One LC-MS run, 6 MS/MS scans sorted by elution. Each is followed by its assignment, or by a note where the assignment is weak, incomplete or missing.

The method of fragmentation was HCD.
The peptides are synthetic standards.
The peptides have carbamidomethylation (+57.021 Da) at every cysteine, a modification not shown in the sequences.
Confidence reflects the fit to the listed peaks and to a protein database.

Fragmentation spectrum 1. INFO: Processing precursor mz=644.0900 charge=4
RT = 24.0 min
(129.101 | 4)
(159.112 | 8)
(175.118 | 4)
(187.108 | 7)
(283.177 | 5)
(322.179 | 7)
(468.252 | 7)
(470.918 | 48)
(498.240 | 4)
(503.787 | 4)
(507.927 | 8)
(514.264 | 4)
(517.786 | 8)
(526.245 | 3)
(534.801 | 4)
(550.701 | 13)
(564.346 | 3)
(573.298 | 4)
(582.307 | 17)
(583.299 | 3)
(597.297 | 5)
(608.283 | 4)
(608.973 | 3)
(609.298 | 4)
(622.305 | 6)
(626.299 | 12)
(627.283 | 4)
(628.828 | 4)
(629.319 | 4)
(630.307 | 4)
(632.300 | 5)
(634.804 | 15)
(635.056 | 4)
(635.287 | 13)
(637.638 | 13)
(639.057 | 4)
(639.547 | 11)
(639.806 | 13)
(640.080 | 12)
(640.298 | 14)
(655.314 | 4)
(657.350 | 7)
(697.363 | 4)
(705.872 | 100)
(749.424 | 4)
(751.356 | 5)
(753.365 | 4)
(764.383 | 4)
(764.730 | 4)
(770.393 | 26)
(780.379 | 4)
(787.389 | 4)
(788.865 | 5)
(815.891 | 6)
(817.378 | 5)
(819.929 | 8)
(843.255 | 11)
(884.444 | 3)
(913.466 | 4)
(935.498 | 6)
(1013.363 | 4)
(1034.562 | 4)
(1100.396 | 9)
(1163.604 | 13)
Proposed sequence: GPKPALGGAGEVEPGGMAASPTGRPRR
How sure: 0.90
Matched intensity: 53%; Measured neutral mass: 2572.331 Da
Fragment matches:
* 175.118 = y1
* 534.801 = y10^2+
* 628.828 = y12^2+
* 657.350 = y13^2+
* 705.872 = y14^2+
* 470.918 = y14^3+
* 770.393 = y15^2+
* 819.929 = y16^2+
* 884.444 = y17^2+
* 608.973 = y18^3+
* 764.383 = y24^3+
* 283.177 = b3
* 564.346 = b6
* 749.424 = b9
* 935.498 = b11
* 468.252 = b11^2+
* 1034.562 = b12
* 517.786 = b12^2+
* 1163.604 = b13
* 582.307 = b13^2+
* 753.365 = b17^2+
* 697.363 = y14-NH3^2+
* 573.298 = b13-H2O^2+
* 780.379 = b18-NH3^2+
* 815.891 = b19-NH3^2+

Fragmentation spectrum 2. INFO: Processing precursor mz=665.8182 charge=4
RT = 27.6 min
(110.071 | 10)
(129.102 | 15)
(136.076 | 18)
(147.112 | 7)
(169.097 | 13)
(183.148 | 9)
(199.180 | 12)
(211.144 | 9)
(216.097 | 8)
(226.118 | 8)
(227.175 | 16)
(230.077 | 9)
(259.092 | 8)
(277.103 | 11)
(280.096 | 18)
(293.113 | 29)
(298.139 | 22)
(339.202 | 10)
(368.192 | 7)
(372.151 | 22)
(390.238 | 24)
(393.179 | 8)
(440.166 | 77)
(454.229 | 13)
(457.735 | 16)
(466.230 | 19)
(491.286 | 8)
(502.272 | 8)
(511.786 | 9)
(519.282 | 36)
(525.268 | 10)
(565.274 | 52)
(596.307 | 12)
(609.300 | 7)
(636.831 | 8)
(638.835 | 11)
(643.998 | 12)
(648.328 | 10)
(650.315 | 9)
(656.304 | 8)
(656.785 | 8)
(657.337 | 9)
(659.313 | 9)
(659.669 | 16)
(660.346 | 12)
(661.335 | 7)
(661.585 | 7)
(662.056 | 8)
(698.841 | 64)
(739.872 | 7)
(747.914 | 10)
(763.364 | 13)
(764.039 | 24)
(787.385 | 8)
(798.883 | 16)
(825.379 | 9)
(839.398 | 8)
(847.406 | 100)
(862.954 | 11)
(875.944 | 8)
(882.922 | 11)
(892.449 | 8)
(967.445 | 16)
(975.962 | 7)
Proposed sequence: GGDAAPLQDAAPAEPAAQDAPCPASRR
How sure: 0.90
Matched intensity: 44%; Measured neutral mass: 2659.244 Da
Fragment matches:
* 457.735 = y8^2+
* 650.315 = y12^2+
* 698.841 = y13^2+
* 466.230 = y13^3+
* 763.364 = y14^2+
* 798.883 = y15^2+
* 847.406 = y16^2+
* 565.274 = y16^3+
* 882.922 = y17^2+
* 975.962 = y19^2+
* 787.385 = y23^3+
* 230.077 = b3
* 372.151 = b5
* 825.379 = b9
* 967.445 = b11
* 298.139 = PAE internal
* 339.202 = PLQ internal
* 368.192 = PAAQ internal
* 454.229 = PLQD internal
* 525.268 = PLQDA internal
* 596.307 = PLQDAA internal

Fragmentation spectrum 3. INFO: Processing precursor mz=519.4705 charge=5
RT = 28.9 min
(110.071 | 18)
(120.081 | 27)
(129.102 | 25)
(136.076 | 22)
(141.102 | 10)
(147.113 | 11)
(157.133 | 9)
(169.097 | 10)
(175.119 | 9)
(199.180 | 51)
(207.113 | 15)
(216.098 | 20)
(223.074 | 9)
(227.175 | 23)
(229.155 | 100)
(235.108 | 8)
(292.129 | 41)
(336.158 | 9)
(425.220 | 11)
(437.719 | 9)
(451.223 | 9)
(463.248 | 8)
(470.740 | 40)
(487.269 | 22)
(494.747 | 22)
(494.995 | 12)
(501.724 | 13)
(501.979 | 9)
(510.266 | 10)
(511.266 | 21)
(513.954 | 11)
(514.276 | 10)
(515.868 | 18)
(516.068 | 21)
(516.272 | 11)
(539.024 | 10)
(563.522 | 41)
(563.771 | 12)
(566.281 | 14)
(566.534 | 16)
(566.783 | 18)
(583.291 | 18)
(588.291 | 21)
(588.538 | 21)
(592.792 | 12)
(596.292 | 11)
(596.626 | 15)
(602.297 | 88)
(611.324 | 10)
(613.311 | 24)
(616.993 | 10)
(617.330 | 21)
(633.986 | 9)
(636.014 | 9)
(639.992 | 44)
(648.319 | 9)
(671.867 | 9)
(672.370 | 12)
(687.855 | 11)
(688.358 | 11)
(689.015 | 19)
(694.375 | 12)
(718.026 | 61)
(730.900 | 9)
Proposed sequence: LLSQSFLGSEGSHGRPGGPGPGTGRGK
How sure: 0.90
Matched intensity: 41%; Measured neutral mass: 2592.316 Da
Fragment matches:
* 147.113 = y1
* 694.375 = y15^2+
* 463.248 = y15^3+
* 511.266 = y17^3+
* 583.291 = y19^3+
* 602.297 = y20^3+
* 639.992 = y21^3+
* 689.015 = y22^3+
* 718.026 = y23^3+
* 227.175 = b2
* 129.102 = y1-H2O
* 617.330 = y14-NH3^2+
* 199.180 = a2
* 515.868 = parent-H2O^5+
* 516.068 = parent-NH3^5+
* 216.098 = GTG internal
* 110.071 = immonium H
* 120.081 = immonium F
* 516.272 = parent-NH3^5+ iso1

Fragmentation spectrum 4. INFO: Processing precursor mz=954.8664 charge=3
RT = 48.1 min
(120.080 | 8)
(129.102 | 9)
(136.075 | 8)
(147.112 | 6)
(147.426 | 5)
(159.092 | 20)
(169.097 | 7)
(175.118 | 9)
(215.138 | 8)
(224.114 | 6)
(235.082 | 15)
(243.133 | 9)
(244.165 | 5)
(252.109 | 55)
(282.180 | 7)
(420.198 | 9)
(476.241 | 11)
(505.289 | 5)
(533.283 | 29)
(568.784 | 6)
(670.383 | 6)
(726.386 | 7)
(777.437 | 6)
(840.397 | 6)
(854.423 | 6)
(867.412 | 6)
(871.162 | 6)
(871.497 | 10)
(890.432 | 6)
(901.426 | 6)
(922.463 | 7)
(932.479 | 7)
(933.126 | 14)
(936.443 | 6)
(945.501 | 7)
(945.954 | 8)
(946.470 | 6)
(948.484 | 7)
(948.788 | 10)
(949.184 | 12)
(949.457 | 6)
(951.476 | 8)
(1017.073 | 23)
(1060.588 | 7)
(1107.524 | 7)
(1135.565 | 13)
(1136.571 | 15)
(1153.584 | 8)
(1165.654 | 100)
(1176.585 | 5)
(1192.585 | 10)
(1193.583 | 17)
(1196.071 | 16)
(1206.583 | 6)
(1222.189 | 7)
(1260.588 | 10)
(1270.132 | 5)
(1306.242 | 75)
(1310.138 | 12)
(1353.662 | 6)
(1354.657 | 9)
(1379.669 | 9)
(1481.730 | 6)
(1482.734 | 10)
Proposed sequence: NHPALPLSPPLPSPTYRPLLGFPPQR
How sure: 0.60
Measured neutral mass: 2861.577 Da
Fragment matches:
* 175.118 = y1
* 1017.073 = y18^2+
* 1060.588 = y19^2+
* 1165.654 = y21^2+
* 1222.189 = y22^2+
* 1306.242 = y24^2+
* 871.162 = y24^3+
* 252.109 = b2
* 420.198 = b4
* 533.283 = b5
* 235.082 = b2-NH3
* 726.386 = b7-NH3
* 224.114 = a2
* 505.289 = a5
* 949.184 = parent-NH3^3+
* 169.097 = PA internal
* 282.180 = PAL internal
* 120.080 = immonium F
* 136.075 = immonium Y
* 871.497 = y24^3+ iso1

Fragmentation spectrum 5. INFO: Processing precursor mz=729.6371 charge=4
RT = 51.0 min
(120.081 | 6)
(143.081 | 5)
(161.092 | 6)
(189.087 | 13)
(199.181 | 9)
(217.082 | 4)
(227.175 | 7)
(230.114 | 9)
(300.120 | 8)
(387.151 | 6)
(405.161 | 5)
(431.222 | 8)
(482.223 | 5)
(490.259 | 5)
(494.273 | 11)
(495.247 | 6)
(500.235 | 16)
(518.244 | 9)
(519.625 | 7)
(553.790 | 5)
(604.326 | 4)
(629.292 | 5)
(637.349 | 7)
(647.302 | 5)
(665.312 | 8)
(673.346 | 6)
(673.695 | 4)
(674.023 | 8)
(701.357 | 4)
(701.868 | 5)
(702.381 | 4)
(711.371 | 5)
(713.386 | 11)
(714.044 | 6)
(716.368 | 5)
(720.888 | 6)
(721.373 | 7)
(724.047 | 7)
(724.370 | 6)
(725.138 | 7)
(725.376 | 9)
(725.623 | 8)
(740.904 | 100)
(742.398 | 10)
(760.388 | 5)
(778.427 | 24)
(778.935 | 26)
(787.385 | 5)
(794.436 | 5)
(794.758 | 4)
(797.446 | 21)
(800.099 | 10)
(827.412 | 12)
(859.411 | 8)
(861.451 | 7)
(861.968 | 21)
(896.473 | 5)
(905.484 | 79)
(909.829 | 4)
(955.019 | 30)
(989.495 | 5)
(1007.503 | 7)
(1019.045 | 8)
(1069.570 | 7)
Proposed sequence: STESIFLTQVSELPSSVIHKDDLELK
How sure: 0.90
Matched intensity: 65%; Measured neutral mass: 2914.519 Da
Fragment matches:
* 740.904 = y13^2+
* 494.273 = y13^3+
* 797.446 = y14^2+
* 861.968 = y15^2+
* 905.484 = y16^2+
* 955.019 = y17^2+
* 1019.045 = y18^2+
* 1069.570 = y19^2+
* 713.386 = y19^3+
* 800.099 = y21^3+
* 909.829 = y24^3+
* 189.087 = b2
* 405.161 = b4
* 518.244 = b5
* 665.312 = b6
* 1007.503 = b9
* 490.259 = y8-H2O^2+
* 896.473 = y16-H2O^2+
* 300.120 = b3-H2O
* 387.151 = b4-H2O
* 500.235 = b5-H2O
* 647.302 = b6-H2O
* 760.388 = b7-H2O
* 989.495 = b9-H2O
* 161.092 = a2
* 725.138 = parent-H2O^4+
* 725.376 = parent-NH3^4+
* 217.082 = ES internal
* 230.114 = TQ internal
* 120.081 = immonium F
* 725.623 = parent-NH3^4+ iso1

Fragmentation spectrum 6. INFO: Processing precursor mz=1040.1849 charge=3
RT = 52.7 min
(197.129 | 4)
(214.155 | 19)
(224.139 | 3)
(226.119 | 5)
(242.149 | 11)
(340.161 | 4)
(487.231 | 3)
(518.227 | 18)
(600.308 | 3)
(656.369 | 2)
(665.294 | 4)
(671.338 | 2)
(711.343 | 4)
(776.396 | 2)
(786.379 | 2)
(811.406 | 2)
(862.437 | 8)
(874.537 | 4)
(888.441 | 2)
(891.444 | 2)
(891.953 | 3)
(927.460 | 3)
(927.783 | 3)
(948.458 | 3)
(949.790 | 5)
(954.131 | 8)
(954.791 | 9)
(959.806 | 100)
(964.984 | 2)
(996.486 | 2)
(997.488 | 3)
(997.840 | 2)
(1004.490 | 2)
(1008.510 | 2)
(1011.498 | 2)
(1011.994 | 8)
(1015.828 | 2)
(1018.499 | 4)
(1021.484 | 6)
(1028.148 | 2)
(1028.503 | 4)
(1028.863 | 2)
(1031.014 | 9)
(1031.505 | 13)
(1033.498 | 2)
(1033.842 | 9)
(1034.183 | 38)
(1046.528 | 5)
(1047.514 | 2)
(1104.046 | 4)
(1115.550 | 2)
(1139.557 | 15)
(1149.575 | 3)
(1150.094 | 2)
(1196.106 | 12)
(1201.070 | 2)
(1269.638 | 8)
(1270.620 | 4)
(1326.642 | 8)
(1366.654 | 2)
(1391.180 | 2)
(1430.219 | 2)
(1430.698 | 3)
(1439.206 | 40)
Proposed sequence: QIPQNFIADYFETSSQCSKPGVIFLTK
How sure: 0.90
Matched intensity: 63%; Measured neutral mass: 3117.533 Da
Fragment matches:
* 874.537 = y8
* 891.444 = y16^2+
* 964.984 = y17^2+
* 1046.528 = y18^2+
* 1104.046 = y19^2+
* 1139.557 = y20^2+
* 1196.106 = y21^2+
* 1269.638 = y22^2+
* 1326.642 = y23^2+
* 927.460 = y24^3+
* 1439.206 = y25^2+
* 959.806 = y25^3+
* 242.149 = b2
* 1430.219 = y25-H2O^2+
* 1430.698 = y25-NH3^2+
* 224.139 = b2-H2O
* 711.343 = b6-NH3
* 214.155 = a2
* 1034.183 = parent-H2O^3+
* 340.161 = PQN internal
* 487.231 = PQNF internal
* 600.308 = PQNFI internal
* 891.953 = y16^2+ iso1